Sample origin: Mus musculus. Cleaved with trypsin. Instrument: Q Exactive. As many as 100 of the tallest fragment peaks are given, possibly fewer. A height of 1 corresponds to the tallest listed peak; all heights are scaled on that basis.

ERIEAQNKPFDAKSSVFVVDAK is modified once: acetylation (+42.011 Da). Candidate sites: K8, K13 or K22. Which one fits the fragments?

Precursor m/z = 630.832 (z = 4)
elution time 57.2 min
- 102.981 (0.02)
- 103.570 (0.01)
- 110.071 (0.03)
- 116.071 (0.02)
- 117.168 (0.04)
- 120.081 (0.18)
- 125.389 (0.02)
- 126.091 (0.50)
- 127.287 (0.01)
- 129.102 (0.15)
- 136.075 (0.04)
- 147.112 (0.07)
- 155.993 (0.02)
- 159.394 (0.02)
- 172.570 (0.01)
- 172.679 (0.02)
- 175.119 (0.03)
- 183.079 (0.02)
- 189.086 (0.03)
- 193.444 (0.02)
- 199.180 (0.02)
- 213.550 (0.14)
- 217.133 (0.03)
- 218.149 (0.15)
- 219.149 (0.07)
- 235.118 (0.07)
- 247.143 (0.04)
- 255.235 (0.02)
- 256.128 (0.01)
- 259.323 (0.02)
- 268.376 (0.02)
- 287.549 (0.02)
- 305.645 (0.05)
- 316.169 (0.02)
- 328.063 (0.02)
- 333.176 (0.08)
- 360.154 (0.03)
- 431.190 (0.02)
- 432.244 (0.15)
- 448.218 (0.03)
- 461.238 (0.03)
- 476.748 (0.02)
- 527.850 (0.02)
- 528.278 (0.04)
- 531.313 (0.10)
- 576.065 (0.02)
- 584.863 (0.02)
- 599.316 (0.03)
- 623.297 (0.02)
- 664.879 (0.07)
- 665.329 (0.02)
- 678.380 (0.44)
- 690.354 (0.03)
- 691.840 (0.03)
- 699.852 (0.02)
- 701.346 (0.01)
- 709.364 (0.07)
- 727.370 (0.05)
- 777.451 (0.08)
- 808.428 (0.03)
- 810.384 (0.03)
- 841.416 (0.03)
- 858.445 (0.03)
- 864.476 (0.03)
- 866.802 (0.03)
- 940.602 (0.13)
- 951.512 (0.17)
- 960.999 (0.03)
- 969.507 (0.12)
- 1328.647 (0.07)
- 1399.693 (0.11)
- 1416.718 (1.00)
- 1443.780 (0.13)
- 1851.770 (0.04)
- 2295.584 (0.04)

Agreement with b8 at 969.507, b11 at 1328.647 and b12 at 1399.693 is found for K13 but not for K8. A modification at K13 accounts for y2 at 218.149, y4 at 432.244 and y6 at 678.380, whereas one at K22 does not. It is on K13, making the peptide ERIEAQNKPFDAK(ac)SSVFVVDAK.

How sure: 0.99
Annotation: 120.081 -> imm F; 126.091 -> imm K(ac)-NH3; 129.102 -> y1-H2O; 147.112 -> y1; 218.149 -> y2; 256.128 -> b4-NH3++; 333.176 -> y3; 360.154 -> internal-PFD; 431.190 -> internal-PFDA; 432.244 -> y4; 461.238 -> internal-FVVD; 476.748 -> b8-NH3++; 528.278 -> b4; 531.313 -> y5; 599.316 -> b5; 678.380 -> y6; 691.840 -> b12-NH3++; 709.364 -> b6-H2O; 727.370 -> b6; 777.451 -> y7; 841.416 -> b7; 864.476 -> y8; 951.512 -> y9; 969.507 -> b8; 1328.647 -> b11; 1399.693 -> b12